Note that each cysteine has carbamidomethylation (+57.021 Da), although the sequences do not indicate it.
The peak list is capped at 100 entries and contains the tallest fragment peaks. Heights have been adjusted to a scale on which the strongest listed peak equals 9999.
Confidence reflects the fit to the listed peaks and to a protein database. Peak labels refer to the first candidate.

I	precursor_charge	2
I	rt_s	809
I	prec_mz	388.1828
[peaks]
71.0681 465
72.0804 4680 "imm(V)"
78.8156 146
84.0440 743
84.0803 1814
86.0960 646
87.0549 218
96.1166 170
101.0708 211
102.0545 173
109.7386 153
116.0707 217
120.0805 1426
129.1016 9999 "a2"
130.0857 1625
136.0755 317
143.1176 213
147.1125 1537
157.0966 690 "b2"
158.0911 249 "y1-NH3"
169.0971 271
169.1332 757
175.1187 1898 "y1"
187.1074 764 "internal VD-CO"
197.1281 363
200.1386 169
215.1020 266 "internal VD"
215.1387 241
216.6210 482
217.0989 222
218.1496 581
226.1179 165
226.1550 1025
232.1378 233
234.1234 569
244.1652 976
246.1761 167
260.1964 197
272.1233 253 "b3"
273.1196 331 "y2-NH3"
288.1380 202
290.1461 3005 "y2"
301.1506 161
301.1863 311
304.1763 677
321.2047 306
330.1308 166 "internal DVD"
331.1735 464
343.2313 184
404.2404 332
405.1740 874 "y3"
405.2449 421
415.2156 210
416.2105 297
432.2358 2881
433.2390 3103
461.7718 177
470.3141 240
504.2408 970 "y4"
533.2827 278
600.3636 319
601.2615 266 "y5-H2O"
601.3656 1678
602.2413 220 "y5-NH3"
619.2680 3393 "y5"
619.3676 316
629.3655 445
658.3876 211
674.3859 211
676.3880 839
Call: GVDVDDR (confidence 99%)
Chemical formula: C30H50N10O14; Precursor mass error: +0.3 ppm; Matched intensity: 48%; Cleavages seen: 5 of 6; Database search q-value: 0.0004; Residues the ladder does not order: G1-V2

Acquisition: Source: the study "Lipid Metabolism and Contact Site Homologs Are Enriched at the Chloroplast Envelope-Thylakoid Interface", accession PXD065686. The sample material stems from Lathyrus oleraceus. Sample conditions: material: chloroplast membrane fraction; extract: sucrose gradient membrane fraction, in-gel tryptic digest. Proteins were digested with trypsin. The mass spectrometer used for acquisition was Orbitrap Eclipse.